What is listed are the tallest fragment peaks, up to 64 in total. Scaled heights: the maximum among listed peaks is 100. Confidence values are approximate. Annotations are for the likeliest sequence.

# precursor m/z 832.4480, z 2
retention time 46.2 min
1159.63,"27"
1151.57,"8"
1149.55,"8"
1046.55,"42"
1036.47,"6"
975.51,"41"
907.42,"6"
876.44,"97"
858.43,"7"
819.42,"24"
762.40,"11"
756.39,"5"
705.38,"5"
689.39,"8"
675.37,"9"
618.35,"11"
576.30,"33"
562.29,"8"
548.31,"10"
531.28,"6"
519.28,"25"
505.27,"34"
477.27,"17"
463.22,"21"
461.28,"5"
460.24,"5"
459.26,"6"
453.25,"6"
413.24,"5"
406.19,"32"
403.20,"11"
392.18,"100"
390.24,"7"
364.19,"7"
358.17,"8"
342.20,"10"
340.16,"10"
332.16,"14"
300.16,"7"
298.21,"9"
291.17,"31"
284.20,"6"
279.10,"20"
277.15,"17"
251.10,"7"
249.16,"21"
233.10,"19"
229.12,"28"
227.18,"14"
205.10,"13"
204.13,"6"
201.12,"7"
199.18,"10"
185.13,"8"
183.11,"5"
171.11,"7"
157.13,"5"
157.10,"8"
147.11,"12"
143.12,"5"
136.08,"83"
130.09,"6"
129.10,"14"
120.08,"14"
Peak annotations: 392.18: b3+, 876.44: y10+, 136.08: Y immonium, 1046.55: b11+, 975.51: y11+, 505.27: b4+, 406.19: y4+, 291.17: y3+, 229.12: b2+, 1159.63: y13+, 519.28: y5+, 819.42: y9+, 249.16: YI-CO internal, 279.10: DY internal, 277.15: YI internal, 477.27: a4+, 227.18: IL internal, 129.10: y1-H2O+, 147.11: y1+, 618.35: b5+, 762.40: y8+, 199.18: IL-CO internal, 298.21: ILA internal, 689.39: b6+, 185.13: LA internal, 157.10: VG internal, 390.24: YIL internal, 251.10: DY-CO internal, 201.12: a2+, 171.11: AV internal, 364.19: a3+, 858.43: y10-H2O+, 284.20: LAV internal, 130.09: y1-NH3+, 143.12: AV-CO internal, 705.38: y7+, 461.28: YILA internal, 157.13: LA-CO internal
Match: IDYILAVGGGSVIDGSK
Confidence in the match: 0.99
Chemical formula: C74H122N18O25
Intensity explained: 76%
Backbone bonds with an ion: 14 of 16
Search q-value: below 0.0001
From protein: Iron-containing alcohol dehydrogenase (VSAL_I1094, B6EJ51)
Species: Aliivibrio salmonicida
Residues whose order the peaks leave open: I1-D2, G15-S16

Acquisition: The sample was taken from Aliivibrio salmonicida LFI1238. Sample conditions: strain: LFI1238; medium: minimal medium with 1% beta-chitin as sole carbon source; time: mid-exponential phase. The digestion used trypsin. Fragmentation: HCD; instrument: Q Exactive.